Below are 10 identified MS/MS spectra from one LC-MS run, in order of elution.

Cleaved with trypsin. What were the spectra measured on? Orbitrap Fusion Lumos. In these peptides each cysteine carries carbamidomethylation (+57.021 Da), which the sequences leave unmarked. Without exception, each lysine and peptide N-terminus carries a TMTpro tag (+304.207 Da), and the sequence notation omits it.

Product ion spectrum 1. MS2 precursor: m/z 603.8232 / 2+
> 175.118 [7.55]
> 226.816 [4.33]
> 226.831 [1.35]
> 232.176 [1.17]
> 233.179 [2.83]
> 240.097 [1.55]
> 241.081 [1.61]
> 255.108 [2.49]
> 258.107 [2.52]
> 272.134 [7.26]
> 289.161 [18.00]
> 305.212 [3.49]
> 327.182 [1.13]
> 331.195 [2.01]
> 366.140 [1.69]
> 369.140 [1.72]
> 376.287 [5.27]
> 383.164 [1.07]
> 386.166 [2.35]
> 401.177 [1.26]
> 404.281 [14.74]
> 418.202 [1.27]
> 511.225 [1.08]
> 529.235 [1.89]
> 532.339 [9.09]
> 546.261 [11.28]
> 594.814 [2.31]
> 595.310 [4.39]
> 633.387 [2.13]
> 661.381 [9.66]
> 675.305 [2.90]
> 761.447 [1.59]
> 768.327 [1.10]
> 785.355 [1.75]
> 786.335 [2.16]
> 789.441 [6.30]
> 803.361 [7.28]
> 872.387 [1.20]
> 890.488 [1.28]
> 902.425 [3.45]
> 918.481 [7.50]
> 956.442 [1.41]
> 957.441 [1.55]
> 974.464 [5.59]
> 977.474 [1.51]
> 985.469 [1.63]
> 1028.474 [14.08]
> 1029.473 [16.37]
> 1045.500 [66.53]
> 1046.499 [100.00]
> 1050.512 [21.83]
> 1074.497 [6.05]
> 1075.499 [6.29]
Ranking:
1. VQEQENR, 99%
Modified residues: only the fixed ones
Marked peaks: [(175.118, "y1"), (289.161, "y2"), (418.202, "y3"), (546.261, "y4"), (675.305, "y5"), (803.361, "y6"), (404.281, "b1"), (532.339, "b2"), (661.381, "b3"), (789.441, "b4"), (918.481, "b5"), (272.134, "y2-NH3"), (401.177, "y3-NH3"), (529.235, "y4-NH3"), (785.355, "y6-H2O"), (786.335, "y6-NH3"), (376.287, "a1"), (633.387, "a3"), (761.447, "a4"), (890.488, "a5"), (594.814, "precursor-H2O^2+"), (595.310, "precursor-NH3^2+"), (386.166, "int QEQ"), (305.212, "tag ion")]

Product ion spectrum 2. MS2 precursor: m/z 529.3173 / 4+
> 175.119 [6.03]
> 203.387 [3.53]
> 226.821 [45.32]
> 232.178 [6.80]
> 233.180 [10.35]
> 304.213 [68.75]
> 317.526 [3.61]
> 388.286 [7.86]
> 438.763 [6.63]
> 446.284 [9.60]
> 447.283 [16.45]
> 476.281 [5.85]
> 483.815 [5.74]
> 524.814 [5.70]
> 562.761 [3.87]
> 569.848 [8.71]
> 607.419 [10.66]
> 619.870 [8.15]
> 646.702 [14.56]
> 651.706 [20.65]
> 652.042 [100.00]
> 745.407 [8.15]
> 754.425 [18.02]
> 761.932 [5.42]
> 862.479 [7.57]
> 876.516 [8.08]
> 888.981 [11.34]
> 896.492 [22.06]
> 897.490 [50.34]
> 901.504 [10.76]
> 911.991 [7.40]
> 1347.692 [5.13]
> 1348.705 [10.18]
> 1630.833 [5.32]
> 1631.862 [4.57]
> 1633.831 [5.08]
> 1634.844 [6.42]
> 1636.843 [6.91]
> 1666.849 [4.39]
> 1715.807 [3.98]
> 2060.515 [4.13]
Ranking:
1. QKTNGTPGDKR, 90%
Modified residues: only the fixed ones
Marked peaks: [(175.119, "y1"), (607.419, "y2"), (304.213, "y2^2+"), (876.516, "y5"), (438.763, "y5^2+"), (483.815, "b3^2+"), (619.870, "b6^2+"), (754.425, "b9^2+"), (524.814, "precursor-H2O^4+")]

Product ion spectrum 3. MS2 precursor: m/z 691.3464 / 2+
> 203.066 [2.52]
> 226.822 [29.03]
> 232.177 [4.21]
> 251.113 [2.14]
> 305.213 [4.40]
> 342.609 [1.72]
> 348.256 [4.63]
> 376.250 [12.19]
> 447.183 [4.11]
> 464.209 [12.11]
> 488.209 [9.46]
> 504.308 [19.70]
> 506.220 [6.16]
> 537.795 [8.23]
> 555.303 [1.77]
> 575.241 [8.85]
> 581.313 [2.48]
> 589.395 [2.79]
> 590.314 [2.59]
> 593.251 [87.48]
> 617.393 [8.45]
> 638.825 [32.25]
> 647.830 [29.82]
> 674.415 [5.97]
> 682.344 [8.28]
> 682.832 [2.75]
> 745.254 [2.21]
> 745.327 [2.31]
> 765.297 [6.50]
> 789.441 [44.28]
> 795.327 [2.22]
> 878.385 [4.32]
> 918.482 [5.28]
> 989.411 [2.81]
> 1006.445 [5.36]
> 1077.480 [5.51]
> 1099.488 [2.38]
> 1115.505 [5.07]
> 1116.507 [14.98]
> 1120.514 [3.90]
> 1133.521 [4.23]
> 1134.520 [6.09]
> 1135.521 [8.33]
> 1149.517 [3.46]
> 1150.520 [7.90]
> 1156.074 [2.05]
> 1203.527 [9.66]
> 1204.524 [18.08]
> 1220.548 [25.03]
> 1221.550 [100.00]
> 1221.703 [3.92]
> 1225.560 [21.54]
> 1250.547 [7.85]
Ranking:
1. AQLGDERSDS, 99%
Modified residues: only the fixed ones
Marked peaks: [(464.209, "y4"), (593.251, "y5"), (765.297, "y7"), (878.385, "y8"), (1006.445, "y9"), (376.250, "b1"), (504.308, "b2"), (617.393, "b3"), (674.415, "b4"), (789.441, "b5"), (918.482, "b6"), (537.795, "b7^2+"), (581.313, "b8^2+"), (638.825, "b9^2+"), (203.066, "y2-H2O"), (447.183, "y4-NH3"), (575.241, "y5-H2O"), (989.411, "y9-NH3"), (348.256, "a1"), (589.395, "a3"), (682.344, "precursor-H2O^2+"), (682.832, "precursor-NH3^2+"), (488.209, "int DERS"), (305.213, "tag ion")]

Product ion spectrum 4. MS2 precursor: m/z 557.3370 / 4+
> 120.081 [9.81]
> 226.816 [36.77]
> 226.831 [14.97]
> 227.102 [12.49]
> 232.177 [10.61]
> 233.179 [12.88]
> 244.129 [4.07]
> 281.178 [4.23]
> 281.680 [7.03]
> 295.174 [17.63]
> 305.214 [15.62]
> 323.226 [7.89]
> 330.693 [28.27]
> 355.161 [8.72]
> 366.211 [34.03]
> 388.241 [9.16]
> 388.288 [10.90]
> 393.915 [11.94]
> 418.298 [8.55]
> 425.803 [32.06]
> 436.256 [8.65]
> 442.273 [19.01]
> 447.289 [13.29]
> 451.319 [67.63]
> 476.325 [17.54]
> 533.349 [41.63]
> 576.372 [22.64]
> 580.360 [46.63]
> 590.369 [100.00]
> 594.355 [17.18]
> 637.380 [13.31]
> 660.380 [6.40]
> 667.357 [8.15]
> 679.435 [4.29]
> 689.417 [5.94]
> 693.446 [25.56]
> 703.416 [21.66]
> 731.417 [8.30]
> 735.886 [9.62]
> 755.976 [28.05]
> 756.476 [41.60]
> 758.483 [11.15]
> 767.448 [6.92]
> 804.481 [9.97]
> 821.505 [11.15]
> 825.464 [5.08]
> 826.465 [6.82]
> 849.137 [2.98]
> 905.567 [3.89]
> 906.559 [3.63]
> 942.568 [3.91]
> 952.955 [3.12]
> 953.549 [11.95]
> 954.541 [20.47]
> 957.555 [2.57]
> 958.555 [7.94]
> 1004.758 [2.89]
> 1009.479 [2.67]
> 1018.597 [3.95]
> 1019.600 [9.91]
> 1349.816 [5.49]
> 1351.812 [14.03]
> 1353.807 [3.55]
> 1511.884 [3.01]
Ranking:
1. LKTNNPEQLEK, 99%
Modified residues: only the fixed ones
Marked peaks: [(451.319, "y1"), (580.360, "y2"), (693.446, "y3"), (821.505, "y4"), (418.298, "b1"), (425.803, "b2^2+"), (476.325, "b3^2+"), (533.349, "b4^2+"), (590.369, "b5^2+"), (703.416, "b7^2+"), (767.448, "b8^2+"), (281.680, "y2-H2O^2+"), (804.481, "y4-NH3"), (227.102, "int PE"), (355.161, "int PEQ"), (305.214, "tag ion")]

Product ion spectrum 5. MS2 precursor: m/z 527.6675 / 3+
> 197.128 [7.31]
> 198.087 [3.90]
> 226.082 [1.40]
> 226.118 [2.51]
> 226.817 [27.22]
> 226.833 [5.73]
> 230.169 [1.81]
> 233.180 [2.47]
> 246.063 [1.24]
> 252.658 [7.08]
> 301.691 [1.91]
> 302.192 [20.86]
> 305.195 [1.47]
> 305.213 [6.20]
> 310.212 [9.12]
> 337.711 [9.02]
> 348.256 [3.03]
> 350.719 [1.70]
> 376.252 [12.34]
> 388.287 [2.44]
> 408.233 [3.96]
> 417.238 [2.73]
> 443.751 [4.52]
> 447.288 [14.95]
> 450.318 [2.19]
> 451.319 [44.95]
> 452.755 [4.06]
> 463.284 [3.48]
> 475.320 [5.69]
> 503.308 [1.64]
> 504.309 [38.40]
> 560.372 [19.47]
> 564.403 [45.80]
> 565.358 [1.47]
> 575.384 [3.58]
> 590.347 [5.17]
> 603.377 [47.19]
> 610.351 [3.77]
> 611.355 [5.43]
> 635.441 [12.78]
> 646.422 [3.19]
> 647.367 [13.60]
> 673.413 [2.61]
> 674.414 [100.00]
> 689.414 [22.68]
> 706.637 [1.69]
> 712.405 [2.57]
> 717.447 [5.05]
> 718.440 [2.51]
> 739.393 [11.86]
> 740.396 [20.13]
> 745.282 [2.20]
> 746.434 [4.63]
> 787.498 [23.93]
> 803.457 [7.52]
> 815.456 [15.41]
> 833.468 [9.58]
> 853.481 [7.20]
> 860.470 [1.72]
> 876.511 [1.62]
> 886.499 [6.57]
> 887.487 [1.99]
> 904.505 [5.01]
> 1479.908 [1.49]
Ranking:
1. AVDGVSIAIK, 99%
Modified residues: only the fixed ones
Marked peaks: [(451.319, "y1"), (564.403, "y2"), (635.441, "y3"), (603.377, "y9^2+"), (376.252, "b1"), (475.320, "b2"), (590.347, "b3"), (647.367, "b4"), (746.434, "b5"), (833.468, "b6"), (815.456, "b6-H2O"), (348.256, "a1"), (718.440, "a5"), (305.213, "tag ion")]

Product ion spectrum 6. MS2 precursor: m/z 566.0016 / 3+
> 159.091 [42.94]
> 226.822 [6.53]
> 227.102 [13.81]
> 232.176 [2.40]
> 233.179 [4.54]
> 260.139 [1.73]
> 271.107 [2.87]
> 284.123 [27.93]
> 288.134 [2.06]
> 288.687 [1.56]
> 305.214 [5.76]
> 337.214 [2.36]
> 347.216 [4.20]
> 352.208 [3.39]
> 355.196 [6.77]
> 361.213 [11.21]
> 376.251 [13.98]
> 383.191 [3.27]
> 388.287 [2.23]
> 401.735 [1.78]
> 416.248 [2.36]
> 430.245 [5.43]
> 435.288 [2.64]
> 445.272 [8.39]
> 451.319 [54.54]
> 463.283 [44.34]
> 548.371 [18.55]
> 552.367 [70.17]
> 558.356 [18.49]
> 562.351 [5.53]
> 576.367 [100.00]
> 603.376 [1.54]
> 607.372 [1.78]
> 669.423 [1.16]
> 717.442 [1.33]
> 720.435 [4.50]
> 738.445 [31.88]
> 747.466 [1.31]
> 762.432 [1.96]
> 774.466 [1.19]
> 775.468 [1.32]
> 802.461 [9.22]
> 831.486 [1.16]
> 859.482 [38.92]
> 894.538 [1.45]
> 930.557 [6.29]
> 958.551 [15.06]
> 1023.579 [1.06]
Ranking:
1. ASIPEGVWTK, 99%
Modified residues: only the fixed ones
Marked peaks: [(451.319, "y1"), (552.367, "y2"), (738.445, "y3"), (894.538, "y5"), (1023.579, "y6"), (376.251, "b1"), (463.283, "b2"), (576.367, "b3"), (802.461, "b5"), (859.482, "b6"), (958.551, "b7"), (720.435, "y3-H2O"), (361.213, "y3-NH3^2+"), (445.272, "b2-H2O"), (558.356, "b3-H2O"), (435.288, "a2"), (548.371, "a3"), (774.466, "a5"), (831.486, "a6"), (930.557, "a7"), (227.102, "int PE"), (260.139, "int WT-CO"), (284.123, "int PEG"), (288.134, "int WT"), (383.191, "int PEGV"), (159.091, "W immonium"), (305.214, "tag ion")]

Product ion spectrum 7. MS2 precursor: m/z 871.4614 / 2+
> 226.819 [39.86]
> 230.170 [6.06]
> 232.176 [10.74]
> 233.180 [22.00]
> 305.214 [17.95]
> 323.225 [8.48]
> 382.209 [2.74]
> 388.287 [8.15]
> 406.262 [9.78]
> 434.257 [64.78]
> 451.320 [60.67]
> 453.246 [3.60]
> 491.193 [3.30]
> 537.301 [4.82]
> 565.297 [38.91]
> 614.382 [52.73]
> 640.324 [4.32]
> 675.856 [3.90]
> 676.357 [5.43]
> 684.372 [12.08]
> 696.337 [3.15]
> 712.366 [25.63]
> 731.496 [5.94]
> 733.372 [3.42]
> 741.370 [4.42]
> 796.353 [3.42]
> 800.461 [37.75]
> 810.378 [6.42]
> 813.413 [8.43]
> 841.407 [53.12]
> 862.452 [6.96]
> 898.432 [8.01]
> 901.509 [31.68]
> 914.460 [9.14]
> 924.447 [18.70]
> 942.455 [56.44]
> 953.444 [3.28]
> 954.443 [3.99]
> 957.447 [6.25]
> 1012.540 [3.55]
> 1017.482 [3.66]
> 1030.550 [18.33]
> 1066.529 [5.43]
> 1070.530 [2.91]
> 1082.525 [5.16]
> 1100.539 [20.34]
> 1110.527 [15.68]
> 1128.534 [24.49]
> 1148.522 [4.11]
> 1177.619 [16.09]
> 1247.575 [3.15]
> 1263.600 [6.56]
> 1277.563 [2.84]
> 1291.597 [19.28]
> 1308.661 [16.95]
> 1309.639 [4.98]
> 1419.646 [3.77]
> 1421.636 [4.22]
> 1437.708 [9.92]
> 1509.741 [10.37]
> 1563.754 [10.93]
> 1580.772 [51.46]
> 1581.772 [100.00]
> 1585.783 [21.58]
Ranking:
1. EMFETWYK, 99%
Modified residues: only the fixed ones
Marked peaks: [(451.320, "y1"), (614.382, "y2"), (800.461, "y3"), (901.509, "y4"), (1030.550, "y5"), (1177.619, "y6"), (1308.661, "y7"), (434.257, "b1"), (565.297, "b2"), (712.366, "b3"), (841.407, "b4"), (942.455, "b5"), (1128.534, "b6"), (1291.597, "b7"), (1012.540, "y5-H2O"), (924.447, "b5-H2O"), (1110.527, "b6-H2O"), (406.262, "a1"), (537.301, "a2"), (684.372, "a3"), (813.413, "a4"), (914.460, "a5"), (1100.539, "a6"), (1263.600, "a7"), (862.452, "precursor-H2O^2+"), (305.214, "tag ion")]

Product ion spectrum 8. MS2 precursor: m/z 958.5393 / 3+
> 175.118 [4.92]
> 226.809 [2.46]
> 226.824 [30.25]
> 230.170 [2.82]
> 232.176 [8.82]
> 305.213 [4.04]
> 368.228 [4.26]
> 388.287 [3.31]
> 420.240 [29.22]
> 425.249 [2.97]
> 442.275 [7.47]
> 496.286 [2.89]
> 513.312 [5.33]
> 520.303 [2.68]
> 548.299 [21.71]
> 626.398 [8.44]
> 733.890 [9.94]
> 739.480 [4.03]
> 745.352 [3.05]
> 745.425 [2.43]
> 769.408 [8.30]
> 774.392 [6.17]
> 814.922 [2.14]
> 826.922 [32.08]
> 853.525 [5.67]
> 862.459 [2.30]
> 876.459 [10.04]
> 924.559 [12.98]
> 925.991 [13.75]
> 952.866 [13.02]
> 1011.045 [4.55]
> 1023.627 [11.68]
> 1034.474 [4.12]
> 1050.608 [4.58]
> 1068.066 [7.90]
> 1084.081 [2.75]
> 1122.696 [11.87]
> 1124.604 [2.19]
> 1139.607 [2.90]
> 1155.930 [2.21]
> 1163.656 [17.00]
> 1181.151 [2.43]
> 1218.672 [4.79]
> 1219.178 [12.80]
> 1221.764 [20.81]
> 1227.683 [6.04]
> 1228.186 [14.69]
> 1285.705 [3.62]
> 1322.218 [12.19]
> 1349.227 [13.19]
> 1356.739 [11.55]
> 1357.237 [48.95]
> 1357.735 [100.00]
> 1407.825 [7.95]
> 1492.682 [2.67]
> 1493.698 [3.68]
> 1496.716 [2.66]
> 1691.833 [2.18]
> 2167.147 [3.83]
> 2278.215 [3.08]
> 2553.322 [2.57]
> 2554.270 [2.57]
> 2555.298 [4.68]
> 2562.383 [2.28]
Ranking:
1. DQPEEMKADVVVANILAGPLR, 99%
Modified residues: only the fixed ones
Marked peaks: [(175.118, "y1"), (442.275, "y4"), (513.312, "y5"), (626.398, "y6"), (739.480, "y7"), (853.525, "y8"), (924.559, "y9"), (1023.627, "y10"), (1122.696, "y11"), (1221.764, "y12"), (1407.825, "y14"), (1050.608, "y17^2+"), (1163.656, "y19^2+"), (1227.683, "y20^2+"), (420.240, "b1"), (548.299, "b2"), (774.392, "b4"), (1034.474, "b6"), (733.890, "b7^2+"), (769.408, "b8^2+"), (826.922, "b9^2+"), (876.459, "b10^2+"), (925.991, "b11^2+"), (1011.045, "b13^2+"), (1068.066, "b14^2+"), (1124.604, "b15^2+"), (1181.151, "b16^2+"), (368.228, "y3-NH3"), (425.249, "y4-NH3"), (496.286, "y5-NH3"), (1218.672, "y20-H2O^2+"), (1219.178, "y20-NH3^2+"), (520.303, "a2"), (952.866, "precursor-NH3^3+"), (305.213, "tag ion"), (1228.186, "y20^2+ isotope")]

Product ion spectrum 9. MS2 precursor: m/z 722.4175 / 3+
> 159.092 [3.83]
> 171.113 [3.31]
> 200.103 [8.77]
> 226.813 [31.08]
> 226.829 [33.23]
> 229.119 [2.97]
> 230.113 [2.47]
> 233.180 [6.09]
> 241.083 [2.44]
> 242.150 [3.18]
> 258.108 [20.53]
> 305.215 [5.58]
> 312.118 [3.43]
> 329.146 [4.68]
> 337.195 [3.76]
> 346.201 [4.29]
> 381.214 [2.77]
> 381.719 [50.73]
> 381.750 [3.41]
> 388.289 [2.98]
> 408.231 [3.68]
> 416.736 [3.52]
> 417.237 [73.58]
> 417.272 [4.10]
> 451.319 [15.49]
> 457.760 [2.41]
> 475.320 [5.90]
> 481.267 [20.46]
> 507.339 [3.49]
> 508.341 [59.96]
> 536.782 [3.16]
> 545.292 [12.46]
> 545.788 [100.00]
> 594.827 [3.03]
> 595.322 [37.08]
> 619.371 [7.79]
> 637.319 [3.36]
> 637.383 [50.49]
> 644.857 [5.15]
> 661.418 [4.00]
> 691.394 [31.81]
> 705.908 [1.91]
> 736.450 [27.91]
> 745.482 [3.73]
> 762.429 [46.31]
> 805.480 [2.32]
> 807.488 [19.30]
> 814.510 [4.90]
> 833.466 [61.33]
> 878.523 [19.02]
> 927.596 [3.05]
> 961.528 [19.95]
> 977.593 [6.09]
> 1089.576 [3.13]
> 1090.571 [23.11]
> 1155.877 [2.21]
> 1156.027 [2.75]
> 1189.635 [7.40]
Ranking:
1. GLTDAAQQVVAAVEGK, 99%
Modified residues: only the fixed ones
Marked peaks: [(451.319, "y1"), (508.341, "y2"), (637.383, "y3"), (736.450, "y4"), (807.488, "y5"), (878.523, "y6"), (977.593, "y7"), (475.320, "b2"), (691.394, "b4"), (762.429, "b5"), (833.466, "b6"), (961.528, "b7"), (1089.576, "b8"), (619.371, "y3-H2O"), (171.113, "int VA"), (200.103, "int AQ"), (229.119, "int VE"), (242.150, "int VAA"), (258.108, "int DAA"), (305.215, "tag ion")]

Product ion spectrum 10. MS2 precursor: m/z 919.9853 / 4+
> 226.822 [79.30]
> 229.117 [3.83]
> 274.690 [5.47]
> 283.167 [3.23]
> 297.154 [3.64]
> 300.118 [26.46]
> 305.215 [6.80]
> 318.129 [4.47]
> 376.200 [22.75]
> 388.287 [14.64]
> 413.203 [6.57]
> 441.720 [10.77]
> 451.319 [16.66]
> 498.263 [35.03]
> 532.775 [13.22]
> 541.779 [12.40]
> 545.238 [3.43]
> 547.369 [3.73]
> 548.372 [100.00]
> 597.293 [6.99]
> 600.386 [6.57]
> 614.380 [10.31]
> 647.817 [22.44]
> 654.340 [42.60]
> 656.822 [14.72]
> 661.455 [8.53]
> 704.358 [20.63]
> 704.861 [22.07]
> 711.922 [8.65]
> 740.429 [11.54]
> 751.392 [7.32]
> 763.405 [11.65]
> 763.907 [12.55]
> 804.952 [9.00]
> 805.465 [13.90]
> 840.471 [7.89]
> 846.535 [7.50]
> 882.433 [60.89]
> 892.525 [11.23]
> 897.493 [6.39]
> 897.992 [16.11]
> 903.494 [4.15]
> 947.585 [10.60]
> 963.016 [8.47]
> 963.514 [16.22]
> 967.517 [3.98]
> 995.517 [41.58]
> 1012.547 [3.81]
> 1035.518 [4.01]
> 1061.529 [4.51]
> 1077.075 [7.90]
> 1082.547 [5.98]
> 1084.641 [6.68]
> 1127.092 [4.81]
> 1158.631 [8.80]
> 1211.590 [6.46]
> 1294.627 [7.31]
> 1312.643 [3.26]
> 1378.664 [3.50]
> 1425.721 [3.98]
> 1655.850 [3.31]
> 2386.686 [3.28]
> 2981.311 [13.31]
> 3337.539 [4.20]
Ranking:
1. SFDPMISETLVEVMNAEGPQLHTNAIPK, 99%
Modified residues: only the fixed ones
Marked peaks: [(451.319, "y1"), (548.372, "y2"), (274.690, "y2^2+"), (661.455, "y3"), (846.535, "y5"), (947.585, "y6"), (1084.641, "y7"), (711.922, "y10^2+"), (740.429, "y11^2+"), (804.952, "y12^2+"), (840.471, "y13^2+"), (897.493, "y14^2+"), (963.016, "y15^2+"), (1012.547, "y16^2+"), (1077.075, "y17^2+"), (654.340, "b3"), (751.392, "b4"), (882.433, "b5"), (995.517, "b6"), (1082.547, "b7"), (1211.590, "b8"), (1312.643, "b9"), (1425.721, "b10"), (1294.627, "b9-H2O"), (967.517, "a6"), (229.117, "int VE"), (300.118, "int SET-H2O"), (318.129, "int SET"), (305.215, "tag ion"), (963.514, "y15^2+ isotope")]